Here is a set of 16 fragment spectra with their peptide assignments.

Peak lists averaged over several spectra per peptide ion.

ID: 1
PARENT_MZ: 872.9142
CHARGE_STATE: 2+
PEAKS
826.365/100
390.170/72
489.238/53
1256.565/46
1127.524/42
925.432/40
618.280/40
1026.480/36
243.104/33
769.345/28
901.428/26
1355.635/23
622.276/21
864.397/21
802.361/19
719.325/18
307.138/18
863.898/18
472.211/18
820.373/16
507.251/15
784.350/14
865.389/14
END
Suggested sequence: NQFVETTVGFDTVC[Carbamidomethyl]K
ID confidence: 99%
Lower-ranked matches: none
Fragment matches:
- y2, 307.138
- y4, 507.251
- y5, 622.276
- y6, 769.345
- y7, 826.365
- y8, 925.432
- y9, 1026.480
- y10, 1127.524
- y11, 1256.565
- y12, 1355.635
- b2, 243.104
- b3, 390.170
- b4, 489.238
- b5, 618.280
- b6, 719.325
- b7, 820.373
- b4-NH3, 472.211
- b7-H2O, 802.361
- b8-H2O, 901.428
- parent-H2O++, 863.898
- parent-NH3++, 864.397

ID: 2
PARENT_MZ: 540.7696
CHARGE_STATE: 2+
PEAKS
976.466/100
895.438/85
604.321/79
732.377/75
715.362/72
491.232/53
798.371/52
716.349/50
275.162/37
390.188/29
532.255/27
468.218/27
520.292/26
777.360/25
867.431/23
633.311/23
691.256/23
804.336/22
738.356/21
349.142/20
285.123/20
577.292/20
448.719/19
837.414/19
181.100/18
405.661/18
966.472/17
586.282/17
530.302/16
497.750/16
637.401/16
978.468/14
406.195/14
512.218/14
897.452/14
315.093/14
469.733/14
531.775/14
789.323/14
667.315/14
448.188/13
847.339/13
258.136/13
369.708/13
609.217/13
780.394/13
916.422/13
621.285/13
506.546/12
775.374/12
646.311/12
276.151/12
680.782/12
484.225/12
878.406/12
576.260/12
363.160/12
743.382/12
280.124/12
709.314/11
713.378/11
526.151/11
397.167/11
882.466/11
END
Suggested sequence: NAYQLTDQK
ID confidence: 99%
Lower-ranked matches: none
Fragment matches:
- y2, 275.162
- y3, 390.188
- y4, 491.232
- y5, 604.321
- y6, 732.377
- y7, 895.438
- y8, 966.472
- b3, 349.142
- y2-NH3, 258.136
- y6-NH3, 715.362
- y7-NH3, 878.406
- b7-NH3, 789.323
- b8-H2O, 916.422
- parent-NH3++, 532.255
- AYQ internal, 363.160

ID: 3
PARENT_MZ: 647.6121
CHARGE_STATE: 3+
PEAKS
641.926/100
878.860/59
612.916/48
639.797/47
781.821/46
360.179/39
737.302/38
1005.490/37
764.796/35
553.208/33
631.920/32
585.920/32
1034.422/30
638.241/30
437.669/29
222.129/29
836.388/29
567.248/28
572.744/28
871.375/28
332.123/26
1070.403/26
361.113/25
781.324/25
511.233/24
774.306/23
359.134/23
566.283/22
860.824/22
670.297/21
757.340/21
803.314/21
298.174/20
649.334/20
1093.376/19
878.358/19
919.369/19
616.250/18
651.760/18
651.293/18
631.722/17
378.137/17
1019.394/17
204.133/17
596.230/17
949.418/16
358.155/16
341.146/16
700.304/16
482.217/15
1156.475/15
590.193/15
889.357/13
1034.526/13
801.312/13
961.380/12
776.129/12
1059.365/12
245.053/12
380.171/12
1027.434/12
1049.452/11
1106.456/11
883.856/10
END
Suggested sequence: NAGHEEVVSGSHDEDSSGK
ID confidence: 90%
Lower-ranked matches: none
Fragment matches:
- y2, 204.133
- y8++, 437.669
- y9, 961.380
- y11++, 553.208
- y15++, 781.324
- y17++, 878.358
- b4, 380.171
- b6, 638.241
- b7, 737.302
- b8, 836.388
- y4-H2O, 360.179
- b10-NH3++, 482.217
- b11-H2O, 1049.452
- b13-H2O++, 651.293
- b13-NH3++, 651.760
- b17-NH3++, 860.824
- b18-NH3++, 889.357
- parent-NH3+++, 641.926
- EEV internal, 358.155
- y15++ M+1, 781.821

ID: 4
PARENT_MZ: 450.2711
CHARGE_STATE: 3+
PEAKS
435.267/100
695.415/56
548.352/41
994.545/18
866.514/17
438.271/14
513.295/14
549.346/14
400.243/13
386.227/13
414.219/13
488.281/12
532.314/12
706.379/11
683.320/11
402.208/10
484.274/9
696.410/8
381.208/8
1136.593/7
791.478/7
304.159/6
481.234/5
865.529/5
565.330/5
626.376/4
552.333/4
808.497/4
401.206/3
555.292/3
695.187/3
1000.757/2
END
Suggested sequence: LVAAEGLFLFLR
ID confidence: 99%
Lower-ranked matches: none
Fragment matches:
- y3, 435.267
- y4, 548.352
- y5, 695.415
- y6, 808.497
- y7, 865.529
- y8, 994.545
- b5, 484.274
- y6-NH3, 791.478
- y4 M+1, 549.346
- y5 M+1, 696.410

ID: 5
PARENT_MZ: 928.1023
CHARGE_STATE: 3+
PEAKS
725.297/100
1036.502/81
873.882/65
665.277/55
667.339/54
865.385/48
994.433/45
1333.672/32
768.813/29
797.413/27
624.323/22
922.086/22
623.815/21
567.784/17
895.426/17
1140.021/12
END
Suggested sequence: NSVWGHLELPLSPDNEESIC[Carbamidomethyl]QAMR
ID confidence: 90%
Lower-ranked matches: none
Fragment matches:
- y5, 665.277
- y7, 865.385
- y8, 994.433
- y12++, 725.297
- y13++, 768.813
- y15++, 873.882
- b9, 1036.502
- b11++, 623.815
- b12, 1333.672
- b12++, 667.339
- y20-NH3++, 1140.021
- parent-H2O+++, 922.086
- b11++ M+1, 624.323

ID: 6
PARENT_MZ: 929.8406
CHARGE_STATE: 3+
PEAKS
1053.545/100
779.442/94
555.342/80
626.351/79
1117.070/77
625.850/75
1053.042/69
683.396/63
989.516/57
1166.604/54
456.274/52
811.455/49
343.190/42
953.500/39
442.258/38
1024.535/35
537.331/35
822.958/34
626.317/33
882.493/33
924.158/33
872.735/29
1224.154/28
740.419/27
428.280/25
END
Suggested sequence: LSAALVQGAATC[Carbamidomethyl]SPPLPLTTIVVQDHK
ID confidence: 90%
Lower-ranked matches: none
Fragment matches:
- y5, 626.317
- y11++, 625.850
- y14++, 779.442
- y15++, 822.958
- y17++, 953.500
- y19++, 1024.535
- y20++, 1053.042
- y21++, 1117.070
- y22++, 1166.604
- b4, 343.190
- b5, 456.274
- b6, 555.342
- b7, 683.396
- b8, 740.419
- b9, 811.455
- b10, 882.493
- b6-H2O, 537.331
- a5, 428.280
- parent-NH3+++, 924.158
- y11++ M+1, 626.351
- y20++ M+1, 1053.545

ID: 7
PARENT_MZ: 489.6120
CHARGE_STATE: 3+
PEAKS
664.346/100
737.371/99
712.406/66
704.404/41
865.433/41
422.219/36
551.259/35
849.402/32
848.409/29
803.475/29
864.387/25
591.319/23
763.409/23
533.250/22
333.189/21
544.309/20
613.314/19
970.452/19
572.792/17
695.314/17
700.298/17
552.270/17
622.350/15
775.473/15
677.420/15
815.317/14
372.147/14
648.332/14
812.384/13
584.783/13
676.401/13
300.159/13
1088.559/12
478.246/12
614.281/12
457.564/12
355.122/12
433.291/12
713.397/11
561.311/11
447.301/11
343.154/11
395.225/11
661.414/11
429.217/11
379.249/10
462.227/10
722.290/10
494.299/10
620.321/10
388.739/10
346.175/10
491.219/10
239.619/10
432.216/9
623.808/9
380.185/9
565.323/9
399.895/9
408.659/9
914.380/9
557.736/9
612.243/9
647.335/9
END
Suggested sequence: LKHPDLVLESTSK
ID confidence: 99%
Lower-ranked matches: none
Fragment matches:
- y4, 422.219
- y5, 551.259
- y6, 664.346
- y7, 763.409
- y10, 1088.559
- y11++, 613.314
- b3, 379.249
- b5, 591.319
- b6, 704.404
- b7, 803.475
- y5-H2O, 533.250
- y6-NH3, 647.335
- a6, 676.401
- a7, 775.473
- y5 M+1, 552.270

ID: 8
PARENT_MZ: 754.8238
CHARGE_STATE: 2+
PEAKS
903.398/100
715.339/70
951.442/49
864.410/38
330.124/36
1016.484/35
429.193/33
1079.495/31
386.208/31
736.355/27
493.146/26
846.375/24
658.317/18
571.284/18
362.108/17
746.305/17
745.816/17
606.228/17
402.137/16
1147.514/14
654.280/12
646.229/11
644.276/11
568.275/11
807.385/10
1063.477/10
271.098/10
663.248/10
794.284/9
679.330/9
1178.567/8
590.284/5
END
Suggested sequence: NSC[Carbamidomethyl]MLGMGSGQPNR
ID confidence: 99%
Lower-ranked matches: none
Fragment matches:
- y3, 386.208
- y5, 571.284
- y6, 658.317
- y7, 715.339
- y8, 846.375
- y9, 903.398
- y10, 1016.484
- y11, 1147.514
- y12++, 654.280
- b3, 362.108
- b4, 493.146
- b5, 606.228
- b6, 663.248
- b7, 794.284
- b6-NH3, 646.229
- parent-H2O++, 745.816
- parent-NH3++, 746.305

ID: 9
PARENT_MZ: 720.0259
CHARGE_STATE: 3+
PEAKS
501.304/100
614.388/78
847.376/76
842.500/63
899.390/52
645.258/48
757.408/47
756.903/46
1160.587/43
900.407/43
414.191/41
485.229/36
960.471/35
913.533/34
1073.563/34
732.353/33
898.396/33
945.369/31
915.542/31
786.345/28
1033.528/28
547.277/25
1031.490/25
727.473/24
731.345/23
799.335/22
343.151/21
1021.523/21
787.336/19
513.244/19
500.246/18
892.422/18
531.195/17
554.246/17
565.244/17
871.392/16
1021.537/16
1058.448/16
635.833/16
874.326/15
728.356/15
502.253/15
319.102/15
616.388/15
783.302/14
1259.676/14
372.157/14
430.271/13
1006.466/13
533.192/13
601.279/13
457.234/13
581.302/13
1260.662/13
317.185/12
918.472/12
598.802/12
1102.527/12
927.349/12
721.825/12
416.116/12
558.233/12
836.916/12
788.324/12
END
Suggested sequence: N[Deamidated]VEAAC[Carbamidomethyl]PGVVSC[Carbamidomethyl]ADILALAAR
ID confidence: 99%
Lower-ranked matches: none
Fragment matches:
- y3, 317.185
- y4, 430.271
- y5, 501.304
- y6, 614.388
- y7, 727.473
- y8, 842.500
- y9, 913.533
- y10, 1073.563
- y11, 1160.587
- y15++, 756.903
- y16++, 836.916
- b9, 899.390
- a9, 871.392
- SC[Carbamidomethyl]A internal, 319.102
- y15++ M+1, 757.408
- b9 M+1, 900.407

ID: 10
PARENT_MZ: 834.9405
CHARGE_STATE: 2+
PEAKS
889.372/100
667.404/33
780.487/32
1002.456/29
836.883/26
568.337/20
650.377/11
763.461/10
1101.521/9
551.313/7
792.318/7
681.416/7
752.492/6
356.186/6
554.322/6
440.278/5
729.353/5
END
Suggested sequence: LVINQVLPPSASDC[Carbamidomethyl]R
ID confidence: 90%
Lower-ranked matches: none
Fragment matches:
- y7, 792.318
- y8, 889.372
- y9, 1002.456
- y10, 1101.521
- b4, 440.278
- b5, 568.337
- b6, 667.404
- b7, 780.487
- b5-NH3, 551.313
- b6-NH3, 650.377
- b7-NH3, 763.461
- a7, 752.492
- INQ internal, 356.186

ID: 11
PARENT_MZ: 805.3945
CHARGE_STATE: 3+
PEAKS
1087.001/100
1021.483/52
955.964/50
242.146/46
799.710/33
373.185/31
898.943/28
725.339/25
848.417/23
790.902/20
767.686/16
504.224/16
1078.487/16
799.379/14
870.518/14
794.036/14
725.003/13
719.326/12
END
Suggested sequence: LQMMNTDSTGNVDHPSILAELK
ID confidence: 90%
Lower-ranked matches: none
Fragment matches:
- y8, 870.518
- y15++, 790.902
- y16++, 848.417
- y17++, 898.943
- y18++, 955.964
- y19++, 1021.483
- y20++, 1087.001
- y20+++, 725.003
- y21+++, 767.686
- b2, 242.146
- b3, 373.185
- b4, 504.224
- y20-NH3++, 1078.487
- parent-H2O+++, 799.379
- parent-NH3+++, 799.710
- y20+++ M+1, 725.339

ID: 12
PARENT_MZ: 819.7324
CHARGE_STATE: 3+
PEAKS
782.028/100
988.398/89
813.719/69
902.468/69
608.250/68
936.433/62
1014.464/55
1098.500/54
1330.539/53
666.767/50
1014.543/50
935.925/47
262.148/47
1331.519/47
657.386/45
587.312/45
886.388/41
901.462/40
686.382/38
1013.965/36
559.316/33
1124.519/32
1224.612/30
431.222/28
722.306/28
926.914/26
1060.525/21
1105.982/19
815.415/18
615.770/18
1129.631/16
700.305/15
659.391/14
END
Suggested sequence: LPGYGVVTNIIN[Deamidated]GGLEC[Carbamidomethyl]GHGADSR
ID confidence: 90%
Lower-ranked matches: none
Fragment matches:
- y2, 262.148
- y12++, 608.250
- y13, 1330.539
- y14++, 722.306
- y17++, 886.388
- y18++, 935.925
- y20++, 1013.965
- y23+++, 782.028
- b4, 431.222
- b6, 587.312
- b7, 686.382
- b9, 901.462
- b10, 1014.543
- b22++, 1098.500
- y18-H2O++, 926.914
- a6, 559.316
- parent-H2O+++, 813.719
- y18++ M+1, 936.433
- y20++ M+1, 1014.464

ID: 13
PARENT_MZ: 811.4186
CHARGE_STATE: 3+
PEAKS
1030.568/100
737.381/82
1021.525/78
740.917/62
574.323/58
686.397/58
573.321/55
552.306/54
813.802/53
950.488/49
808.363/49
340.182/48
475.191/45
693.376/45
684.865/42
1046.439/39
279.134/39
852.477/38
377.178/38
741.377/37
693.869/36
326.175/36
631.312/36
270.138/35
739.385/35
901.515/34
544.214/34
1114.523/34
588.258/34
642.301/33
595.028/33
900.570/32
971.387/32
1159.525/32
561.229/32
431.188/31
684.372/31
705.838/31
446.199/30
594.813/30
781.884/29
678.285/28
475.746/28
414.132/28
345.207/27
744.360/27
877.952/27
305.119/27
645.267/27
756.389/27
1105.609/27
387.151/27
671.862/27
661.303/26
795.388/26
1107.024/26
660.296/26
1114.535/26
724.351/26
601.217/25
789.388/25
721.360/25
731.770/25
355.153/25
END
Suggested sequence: NSMVEVNQSGLLMETLIDITPK
ID confidence: 90%
Lower-ranked matches: none
Fragment matches:
- y3, 345.207
- y5, 573.321
- y6, 686.397
- y12++, 693.869
- b5, 561.229
- b6, 660.296
- b10, 1046.439
- b11, 1159.525
- y12-H2O++, 684.865
- y16-H2O++, 877.952
- b5-NH3, 544.214
- b6-H2O, 642.301
- b9-H2O, 971.387
- a3, 305.119

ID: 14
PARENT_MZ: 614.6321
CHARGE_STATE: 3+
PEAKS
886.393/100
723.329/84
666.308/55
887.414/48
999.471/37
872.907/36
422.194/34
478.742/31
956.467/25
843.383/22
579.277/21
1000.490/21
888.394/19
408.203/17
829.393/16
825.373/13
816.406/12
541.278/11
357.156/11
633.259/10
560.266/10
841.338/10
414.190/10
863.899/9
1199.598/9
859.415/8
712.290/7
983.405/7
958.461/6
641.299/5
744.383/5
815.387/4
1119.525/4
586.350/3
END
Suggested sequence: PSSAYHSLIYGSFQER
ID confidence: 99%
Lower-ranked matches: none
Fragment matches:
- y4, 579.277
- y5, 666.308
- y6, 723.329
- y7, 886.393
- y8, 999.471
- y10, 1199.598
- y14++, 829.393
- y15++, 872.907
- b8, 843.383
- b8++, 422.194
- b9, 956.467
- b9++, 478.742
- b10, 1119.525
- b10++, 560.266
- y15-H2O++, 863.899
- b7-H2O, 712.290
- b8-H2O, 825.373
- a8, 815.387
- y8 M+1, 1000.490

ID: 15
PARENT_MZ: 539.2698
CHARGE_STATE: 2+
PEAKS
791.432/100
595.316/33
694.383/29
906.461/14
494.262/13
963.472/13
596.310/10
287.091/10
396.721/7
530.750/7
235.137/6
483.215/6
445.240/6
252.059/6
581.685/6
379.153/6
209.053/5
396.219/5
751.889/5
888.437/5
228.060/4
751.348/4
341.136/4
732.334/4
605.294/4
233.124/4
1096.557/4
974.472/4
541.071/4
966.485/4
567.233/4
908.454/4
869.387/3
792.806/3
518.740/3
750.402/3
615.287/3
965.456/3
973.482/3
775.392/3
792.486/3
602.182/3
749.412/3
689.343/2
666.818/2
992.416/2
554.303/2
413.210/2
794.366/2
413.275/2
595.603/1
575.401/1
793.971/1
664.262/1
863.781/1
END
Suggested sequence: NGDPVTGYVR
ID confidence: 99%
Lower-ranked matches: none
Fragment matches:
- y4, 494.262
- y5, 595.316
- y6, 694.383
- y7, 791.432
- y7++, 396.219
- y8, 906.461
- y9, 963.472
- b3, 287.091
- b5, 483.215
- y8-H2O, 888.437
- b6-NH3, 567.233
- parent-NH3++, 530.750
- y5 M+1, 596.310

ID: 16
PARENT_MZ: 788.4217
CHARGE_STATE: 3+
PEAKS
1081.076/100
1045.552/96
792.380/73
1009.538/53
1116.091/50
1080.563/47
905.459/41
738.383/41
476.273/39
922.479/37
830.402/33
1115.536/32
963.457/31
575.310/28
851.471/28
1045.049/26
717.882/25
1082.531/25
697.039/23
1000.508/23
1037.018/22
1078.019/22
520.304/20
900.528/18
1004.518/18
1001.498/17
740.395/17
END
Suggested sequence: LHYPNLLVAQVDAVYHAIAAAN
ID confidence: 99%
Lower-ranked matches: none
Fragment matches:
- y8, 830.402
- y10, 1000.508
- y11, 1115.536
- b6, 738.383
- b7, 851.471
- b10++, 575.310
- b13++, 717.882
- b18++, 1009.538
- b19++, 1045.049
- b20++, 1080.563
- b21++, 1116.091
- y10 M+1, 1001.498
- b20++ M+1, 1081.076

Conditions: The biological material was derived from Zea mays. Peptide fragmentation: CID.